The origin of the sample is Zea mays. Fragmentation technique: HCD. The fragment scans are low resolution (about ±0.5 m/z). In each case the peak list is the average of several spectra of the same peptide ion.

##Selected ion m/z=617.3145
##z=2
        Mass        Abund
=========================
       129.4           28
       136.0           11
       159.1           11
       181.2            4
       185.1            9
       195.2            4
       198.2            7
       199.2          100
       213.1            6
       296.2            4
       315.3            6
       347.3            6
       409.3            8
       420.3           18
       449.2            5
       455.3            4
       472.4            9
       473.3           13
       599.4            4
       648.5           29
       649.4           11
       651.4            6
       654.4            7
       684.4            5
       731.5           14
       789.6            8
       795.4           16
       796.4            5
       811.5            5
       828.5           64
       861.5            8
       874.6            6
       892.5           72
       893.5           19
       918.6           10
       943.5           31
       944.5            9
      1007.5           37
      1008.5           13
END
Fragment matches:
420.3	y3 +C[Carbamidomethyl]LK
648.5	y5 +LD
795.4	y6 +M[Oxidation]
892.5	y7 +P
1007.5	y8 +D
874.6	y7-H2O
199.2	a2
649.4	y5 M+1
893.5	y7 M+1
1008.5	y8 M+1
Candidate: LIDPM[Oxidation]LDC[Carbamidomethyl]LK
Probability: 99%
Modified residues: oxidation on M5 and carbamidomethylation on C8; Formula: C53H92N12O17S2; Intensity explained: 51%; Cleavages seen: 5 of 9; Order not fixed by the main ion series: L6-D7, C8-K10